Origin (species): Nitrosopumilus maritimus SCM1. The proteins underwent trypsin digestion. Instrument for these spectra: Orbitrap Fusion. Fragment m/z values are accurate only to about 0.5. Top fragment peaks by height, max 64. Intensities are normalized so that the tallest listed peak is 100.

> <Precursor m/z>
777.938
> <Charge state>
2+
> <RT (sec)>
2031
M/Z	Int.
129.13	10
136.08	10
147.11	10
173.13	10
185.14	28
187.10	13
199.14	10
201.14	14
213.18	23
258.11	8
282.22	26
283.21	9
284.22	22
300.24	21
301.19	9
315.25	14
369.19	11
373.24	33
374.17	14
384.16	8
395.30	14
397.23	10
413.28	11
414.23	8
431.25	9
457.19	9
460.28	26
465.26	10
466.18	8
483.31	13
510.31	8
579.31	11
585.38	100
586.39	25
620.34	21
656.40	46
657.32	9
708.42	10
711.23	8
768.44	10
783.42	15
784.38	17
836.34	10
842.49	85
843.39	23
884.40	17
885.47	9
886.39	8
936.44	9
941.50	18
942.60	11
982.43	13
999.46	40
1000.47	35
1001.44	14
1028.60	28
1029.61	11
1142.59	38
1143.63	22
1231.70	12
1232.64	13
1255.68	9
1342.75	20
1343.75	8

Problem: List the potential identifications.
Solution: VLSINSVWAPGGVQK
Confidence: high

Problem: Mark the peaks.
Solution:
129.13,y1-H2O
147.11,y1
185.14,a2
213.18,b2
282.22,b3-H2O
300.24,b3
395.30,b4-H2O
413.28,b4
431.25,y4
510.31,b5-NH3
585.38,y6
656.40,y7
657.32,y7 M+1
842.49,y8
843.39,y8 M+1
941.50,y9
942.60,y9 M+1
1028.60,y10
1029.61,y10 M+1
1142.59,y11
1143.63,y11 M+1
1255.68,y12
1342.75,y13
1343.75,y13 M+1